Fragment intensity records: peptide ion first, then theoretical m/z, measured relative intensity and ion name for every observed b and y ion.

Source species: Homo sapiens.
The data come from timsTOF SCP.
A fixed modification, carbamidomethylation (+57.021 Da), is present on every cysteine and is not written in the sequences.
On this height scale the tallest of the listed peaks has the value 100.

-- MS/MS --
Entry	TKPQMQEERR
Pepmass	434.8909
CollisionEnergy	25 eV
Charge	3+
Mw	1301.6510
(230.150,11%) [b2]
(331.220,8%) [y2]
(424.706,8%) [y6++]
(460.263,6%) [y3]
(488.735,13%) [y7++]
(537.261,100%) [y8++]
(601.309,4%) [y9++]
(717.364,12%) [y5]
(848.404,6%) [y6]
(976.463,8%) [y7]

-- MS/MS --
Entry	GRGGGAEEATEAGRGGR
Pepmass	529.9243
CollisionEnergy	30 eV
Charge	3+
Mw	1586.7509
(251.646,65%) [y5++]
(287.164,92%) [y6++]
(289.162,79%) [y3]
(393.180,57%) [b9++]
(402.210,79%) [y8++]
(437.728,50%) [y9++]
(443.704,6%) [b10++]
(456.231,66%) [b6]
(502.249,92%) [y10++]
(502.284,31%) [y5]
(566.771,58%) [y11++]
(573.322,58%) [y6]
(585.274,100%) [b7]
(602.289,80%) [y12++]
(630.800,34%) [y13++]
(650.305,41%) [b14++]
(659.311,56%) [y14++]
(678.816,80%) [b15++]
(687.821,67%) [y15++]
(702.364,33%) [y7]
(707.327,52%) [b16++]
(714.317,63%) [b8]
(785.354,39%) [b9]
(803.412,55%) [y8]
(874.449,25%) [y9]
(886.401,27%) [b10]
(1015.444,54%) [b11]
(1143.503,7%) [b13]

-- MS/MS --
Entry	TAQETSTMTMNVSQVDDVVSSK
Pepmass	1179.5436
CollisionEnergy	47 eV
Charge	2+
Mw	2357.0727
(321.177,78%) [y3]
(420.245,94%) [y4]
(430.193,45%) [b4]
(519.314,30%) [y5]
(618.273,74%) [b6]
(634.341,60%) [y6]
(719.321,100%) [b7]
(749.368,21%) [y7]
(848.436,46%) [y8]
(850.361,48%) [b8]
(951.409,40%) [b9]
(976.495,70%) [y9]
(1063.527,33%) [y10]
(1082.449,52%) [b10]
(1162.595,32%) [y11]
(1276.638,26%) [y12]